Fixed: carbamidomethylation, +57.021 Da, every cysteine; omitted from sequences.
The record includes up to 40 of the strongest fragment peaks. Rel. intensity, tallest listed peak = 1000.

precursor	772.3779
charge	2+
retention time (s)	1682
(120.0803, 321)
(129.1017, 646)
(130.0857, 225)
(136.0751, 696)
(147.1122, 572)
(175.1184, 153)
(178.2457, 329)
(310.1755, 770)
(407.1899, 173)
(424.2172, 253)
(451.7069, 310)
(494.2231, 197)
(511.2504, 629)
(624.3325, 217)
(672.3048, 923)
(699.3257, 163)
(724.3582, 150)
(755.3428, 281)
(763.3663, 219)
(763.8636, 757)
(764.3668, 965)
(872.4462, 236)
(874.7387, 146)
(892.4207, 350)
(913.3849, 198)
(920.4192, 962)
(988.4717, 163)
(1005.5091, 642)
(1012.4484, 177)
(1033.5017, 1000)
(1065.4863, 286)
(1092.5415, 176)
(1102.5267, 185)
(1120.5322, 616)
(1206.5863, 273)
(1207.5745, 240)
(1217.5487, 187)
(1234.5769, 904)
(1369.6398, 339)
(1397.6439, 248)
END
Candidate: RNATNDTFLSNYK
Confidence: very high
Modifications: none
Theoretical neutral mass: 1542.7427 Da
Matched intensity: 89%
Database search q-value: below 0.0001
Order not fixed by the main ion series: R1-D6, T7-F8
Peak identities:
m/z 147.1122: y1
m/z 310.1755: y2
m/z 424.2172: y3
m/z 511.2504: y4
m/z 624.3325: y5
m/z 872.4462: y7
m/z 672.3048: b6
m/z 920.4192: b8
m/z 1033.5017: b9
m/z 1120.5322: b10
m/z 1234.5769: b11
m/z 1397.6439: b12
m/z 699.3257: b12^2
m/z 129.1017: y1-18
m/z 130.0857: y1-17
m/z 407.1899: y3-17
m/z 494.2231: y4-17
m/z 1369.6398: y12-18
m/z 755.3428: b7-18
m/z 451.7069: b8-18^2
m/z 1102.5267: b10-18
m/z 1217.5487: b11-17
m/z 892.4207: a8
m/z 1005.5091: a9
m/z 1092.5415: a10
m/z 1206.5863: a11
m/z 763.3663: precursor-18^2
m/z 763.8636: precursor-17^2
m/z 120.0803: imm(F)
m/z 136.0751: imm(Y)
m/z 764.3668: precursor-17^2+i

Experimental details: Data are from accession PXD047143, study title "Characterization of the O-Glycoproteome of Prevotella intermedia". The sample was sourced from Prevotella intermedia ATCC 25611 = DSM 20706. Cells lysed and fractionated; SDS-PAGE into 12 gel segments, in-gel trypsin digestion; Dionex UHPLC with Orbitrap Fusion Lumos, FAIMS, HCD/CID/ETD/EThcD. Sample details: strain: ATCC 25611. Cleaved with trypsin. Instrument: Orbitrap Fusion Lumos.